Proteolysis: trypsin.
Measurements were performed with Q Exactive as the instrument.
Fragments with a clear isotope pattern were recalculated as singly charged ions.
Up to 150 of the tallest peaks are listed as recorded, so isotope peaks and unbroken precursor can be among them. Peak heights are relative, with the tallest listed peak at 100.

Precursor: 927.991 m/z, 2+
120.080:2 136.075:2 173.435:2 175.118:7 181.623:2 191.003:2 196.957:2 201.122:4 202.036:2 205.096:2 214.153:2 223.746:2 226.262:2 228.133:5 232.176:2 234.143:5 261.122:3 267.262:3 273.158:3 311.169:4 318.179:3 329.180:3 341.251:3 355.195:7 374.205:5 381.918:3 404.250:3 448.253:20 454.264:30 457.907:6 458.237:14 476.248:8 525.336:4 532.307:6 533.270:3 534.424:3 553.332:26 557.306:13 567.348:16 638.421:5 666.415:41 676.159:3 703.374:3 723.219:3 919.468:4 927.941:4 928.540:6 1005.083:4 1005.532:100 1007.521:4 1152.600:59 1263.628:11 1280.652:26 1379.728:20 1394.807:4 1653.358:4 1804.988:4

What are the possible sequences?
TGLGFVQFPQTFQGISK (secure)

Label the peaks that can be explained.
120.080 immonium F; 201.122 int. IS; 205.096 int. GF; 228.133 int. VQ; 234.143 y2; 311.169 b4-H2O; 318.179 int. LGF; 329.180 b4; 404.250 y4; 448.253 a5; 458.237 b5-H2O; 476.248 b5; 532.307 y5; 557.306 b6-H2O; 703.374 b7; 919.468 prec-NH3++; 1005.532 y9; 1152.600 y10; 1263.628 y11-NH3; 1280.652 y11; 1379.728 y12

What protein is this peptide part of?
Cellulose synthase-like protein G3 (CSLG3, Q0WVN5), residues 349 to 365; number of other genes with the same peptide: 4.

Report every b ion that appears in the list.
b4, b5 and b7.